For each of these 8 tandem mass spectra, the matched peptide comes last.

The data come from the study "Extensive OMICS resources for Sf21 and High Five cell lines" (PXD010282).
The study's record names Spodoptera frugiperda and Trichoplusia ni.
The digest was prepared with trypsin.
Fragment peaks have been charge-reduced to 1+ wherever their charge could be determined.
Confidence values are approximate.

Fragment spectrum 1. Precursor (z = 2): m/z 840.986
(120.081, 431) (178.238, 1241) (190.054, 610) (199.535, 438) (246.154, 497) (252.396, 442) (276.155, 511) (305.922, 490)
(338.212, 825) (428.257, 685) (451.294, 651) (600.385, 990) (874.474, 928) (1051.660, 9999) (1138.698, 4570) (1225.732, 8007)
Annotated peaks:
  1051.660 y10
  1225.732 y12
  1138.698 y11
  600.385 y6
  246.154 y2
Potential peptides:
* VADGLSSPLQLAGLLAR, probability 90%
Modifications: none; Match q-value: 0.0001; Stretches of unproven order: V1-L5, P8-L11, A12-L15, A16-R17

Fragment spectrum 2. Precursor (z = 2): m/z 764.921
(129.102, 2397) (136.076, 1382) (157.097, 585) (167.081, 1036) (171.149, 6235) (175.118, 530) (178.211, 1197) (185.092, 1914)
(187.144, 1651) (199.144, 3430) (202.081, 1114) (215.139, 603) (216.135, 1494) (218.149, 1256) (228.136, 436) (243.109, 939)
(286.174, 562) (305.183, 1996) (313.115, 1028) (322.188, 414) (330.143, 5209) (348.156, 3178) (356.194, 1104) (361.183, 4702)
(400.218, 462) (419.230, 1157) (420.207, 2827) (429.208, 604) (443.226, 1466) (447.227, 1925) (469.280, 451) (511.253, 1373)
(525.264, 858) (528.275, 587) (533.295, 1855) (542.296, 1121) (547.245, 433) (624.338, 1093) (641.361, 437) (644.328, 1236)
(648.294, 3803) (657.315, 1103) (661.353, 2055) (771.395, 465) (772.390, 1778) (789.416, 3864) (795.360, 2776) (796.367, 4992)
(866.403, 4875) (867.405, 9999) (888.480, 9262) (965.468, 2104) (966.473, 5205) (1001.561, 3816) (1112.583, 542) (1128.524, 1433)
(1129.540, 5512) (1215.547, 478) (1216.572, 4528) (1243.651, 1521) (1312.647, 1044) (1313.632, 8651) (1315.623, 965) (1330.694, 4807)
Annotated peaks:
  888.480 y8
  171.149 a2
  330.143 internal SNQ
  1330.694 y12
  789.416 y7
  1001.561 y9
  199.144 b2
  420.207 y4
  661.353 y6
  305.183 y3
  533.295 y5
  772.390 y7-17
  1243.651 y11
  443.226 internal SNQI
  511.253 b5-17
  218.149 y2
  644.328 y6-17
  356.194 internal NQI
  624.338 b6-17
  429.208 internal VSNQ
  528.275 b5
  286.174 b3
  1112.583 y10-17
  771.395 y7-18
  400.218 b4
  469.280 internal QIVQ
  641.361 b6
Potential peptides:
* VVSNQIVQQLDSKA, probability 99%
Modifications: none; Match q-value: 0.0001; Stretches of unproven order: K13-A14

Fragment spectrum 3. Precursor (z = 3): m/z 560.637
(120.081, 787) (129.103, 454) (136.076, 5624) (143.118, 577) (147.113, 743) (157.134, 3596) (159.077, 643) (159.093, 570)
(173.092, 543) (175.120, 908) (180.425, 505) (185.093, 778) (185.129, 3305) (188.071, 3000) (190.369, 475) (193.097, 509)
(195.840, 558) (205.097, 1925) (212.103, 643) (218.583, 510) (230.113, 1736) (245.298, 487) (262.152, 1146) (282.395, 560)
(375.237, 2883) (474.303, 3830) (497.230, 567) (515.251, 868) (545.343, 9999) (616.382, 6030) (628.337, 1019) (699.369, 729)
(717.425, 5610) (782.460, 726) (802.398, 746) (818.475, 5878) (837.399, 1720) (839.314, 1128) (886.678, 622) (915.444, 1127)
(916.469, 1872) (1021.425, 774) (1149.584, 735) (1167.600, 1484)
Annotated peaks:
  545.343 y5
  616.382 y6
  818.475 y8
  136.076 immonium Y
  717.425 y7
  474.303 y4
  157.134 a2
  185.129 b2
  375.237 y3
  230.113 internal ASA
  1167.600 y11
  262.152 y2
  628.337 b7
  175.120 y1
  1149.584 y11-18
  699.369 b8
  159.077 internal AS
  212.103 internal ASA-18
  173.092 internal TA
Potential peptides:
* LASAAVDAYTTAAVLSR, probability 99%
Modifications: none; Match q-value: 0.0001; Stretches of unproven order: L1-A2, S3-V6

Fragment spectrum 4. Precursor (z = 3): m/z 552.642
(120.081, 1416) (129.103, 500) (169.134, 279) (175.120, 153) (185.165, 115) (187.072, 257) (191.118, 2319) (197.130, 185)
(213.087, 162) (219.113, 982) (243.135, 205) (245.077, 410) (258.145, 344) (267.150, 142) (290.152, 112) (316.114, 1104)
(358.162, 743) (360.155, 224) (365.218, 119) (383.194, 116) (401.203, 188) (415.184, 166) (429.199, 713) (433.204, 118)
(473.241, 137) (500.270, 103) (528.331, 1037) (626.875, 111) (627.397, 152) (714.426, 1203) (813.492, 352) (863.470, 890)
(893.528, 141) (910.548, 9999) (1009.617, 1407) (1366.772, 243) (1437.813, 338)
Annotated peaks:
  910.548 y8
  191.118 a2
  120.081 immonium F
  1009.617 y9
  714.426 y6
  316.114 internal ADE
  528.331 y4
  219.113 b2
  358.162 internal DEI
  429.199 internal ADEI
  245.077 internal DE
  813.492 y7
  1437.813 y13
  169.134 internal VP-28
  187.072 internal AD
  1366.772 y12
  243.135 internal EI
  197.130 internal VP
  175.120 y1
  627.397 y5
  893.528 y8-17
  290.152 b3
Potential peptides:
* AFADEIVPVSVPQKR, probability 99%
Modifications: none; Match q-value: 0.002; Stretches of unproven order: A1-F2, D4-I6, P12-K14

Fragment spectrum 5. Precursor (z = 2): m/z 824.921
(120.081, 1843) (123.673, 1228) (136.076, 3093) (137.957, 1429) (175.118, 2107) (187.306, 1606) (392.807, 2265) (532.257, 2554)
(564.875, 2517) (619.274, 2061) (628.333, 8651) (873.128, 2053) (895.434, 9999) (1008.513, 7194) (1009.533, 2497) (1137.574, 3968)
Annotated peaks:
  895.434 y7
  1008.513 y8
  1137.574 y9
  136.076 immonium Y
  532.257 y4
  175.118 y1
Potential peptides:
* LNGNLEIYSLPEMR, probability 90%
Modifications: none; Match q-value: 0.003; Stretches of unproven order: L1-L5, Y8-L10, P11-M13

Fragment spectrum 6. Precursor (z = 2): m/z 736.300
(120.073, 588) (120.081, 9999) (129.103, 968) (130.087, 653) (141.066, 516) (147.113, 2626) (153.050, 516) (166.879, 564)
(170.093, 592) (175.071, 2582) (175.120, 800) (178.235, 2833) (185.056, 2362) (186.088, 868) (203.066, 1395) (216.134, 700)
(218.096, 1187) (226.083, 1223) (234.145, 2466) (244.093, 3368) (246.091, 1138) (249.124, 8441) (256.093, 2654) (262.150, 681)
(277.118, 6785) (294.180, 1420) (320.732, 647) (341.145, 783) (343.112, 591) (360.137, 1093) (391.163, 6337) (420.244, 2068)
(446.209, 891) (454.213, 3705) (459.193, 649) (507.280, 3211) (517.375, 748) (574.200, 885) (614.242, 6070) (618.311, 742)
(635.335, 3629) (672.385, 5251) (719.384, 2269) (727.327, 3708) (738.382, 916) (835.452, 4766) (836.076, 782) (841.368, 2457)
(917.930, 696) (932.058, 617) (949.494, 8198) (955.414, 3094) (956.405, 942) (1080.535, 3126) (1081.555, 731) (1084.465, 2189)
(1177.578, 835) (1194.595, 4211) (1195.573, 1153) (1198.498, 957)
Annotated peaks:
  120.081 immonium F
  614.242 y4
  727.327 y5
  454.213 y3
  955.414 y7
  256.093 b3-18
  147.113 y1
  175.071 a2
  841.368 y6
  185.056 b2-18
  1084.465 y8
  294.180 y2
  203.066 b2
  129.103 y1-18
  1198.498 y9
  130.087 y1-17
Potential peptides:
* DSANENNLC[Carbamidomethyl]C[Carbamidomethyl]FK, probability 99%
Modifications: carbamidomethylation on C9 and carbamidomethylation on C10; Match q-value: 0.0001; Stretches of unproven order: D1-S2

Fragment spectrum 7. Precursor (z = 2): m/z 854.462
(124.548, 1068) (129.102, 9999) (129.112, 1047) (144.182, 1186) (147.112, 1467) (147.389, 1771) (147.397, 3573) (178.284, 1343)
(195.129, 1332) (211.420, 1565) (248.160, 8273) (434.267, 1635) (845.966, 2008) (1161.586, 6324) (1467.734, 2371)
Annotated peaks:
  129.102 y1-18
  248.160 y2
  1161.586 b10
  434.267 y4
  147.112 y1
Potential peptides:
* KLGTFEIEDQISVTK, probability 90%
Modifications: none; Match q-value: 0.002; Stretches of unproven order: K1-Q10, S12-V13

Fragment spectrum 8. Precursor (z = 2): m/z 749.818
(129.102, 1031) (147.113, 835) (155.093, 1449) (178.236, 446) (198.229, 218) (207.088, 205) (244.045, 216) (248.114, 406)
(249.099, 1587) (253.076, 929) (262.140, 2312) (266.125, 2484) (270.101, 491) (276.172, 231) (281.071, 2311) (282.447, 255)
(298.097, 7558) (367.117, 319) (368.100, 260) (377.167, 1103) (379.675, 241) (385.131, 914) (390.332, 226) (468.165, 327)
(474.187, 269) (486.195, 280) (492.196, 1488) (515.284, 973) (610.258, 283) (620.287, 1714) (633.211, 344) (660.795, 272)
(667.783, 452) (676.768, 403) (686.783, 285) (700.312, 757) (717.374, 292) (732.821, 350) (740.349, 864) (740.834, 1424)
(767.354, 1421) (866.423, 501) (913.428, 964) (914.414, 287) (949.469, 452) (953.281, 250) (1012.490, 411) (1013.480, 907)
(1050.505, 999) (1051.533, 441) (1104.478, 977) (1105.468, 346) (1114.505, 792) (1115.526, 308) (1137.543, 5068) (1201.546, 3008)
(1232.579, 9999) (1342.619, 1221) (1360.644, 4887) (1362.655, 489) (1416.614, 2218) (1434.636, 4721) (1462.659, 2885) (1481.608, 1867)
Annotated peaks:
  298.097 b2
  1137.543 y10-64
  1201.546 y10
  262.140 y2
  620.287 y5
  492.196 y4
  767.354 y6
  377.167 y3
  129.102 y1-18
  1050.505 y9-64
  1104.478 b9-18
  385.131 b3
  1013.480 y8
  147.113 y1
  1114.505 y9
  866.423 y7
  270.101 a2
  949.469 y8-64
  676.768 b11^2
  633.211 b5
  468.165 b4-18
  367.117 b3-18
  610.258 b10-18^2
  660.795 y11-18^2
  474.187 y4-18
Potential peptides:
* C[Carbamidomethyl]HSTM[Oxidation]VFKDDDK, probability 99%
Modifications: carbamidomethylation on C1 and oxidation on M5; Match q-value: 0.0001; Stretches of unproven order: C1-H2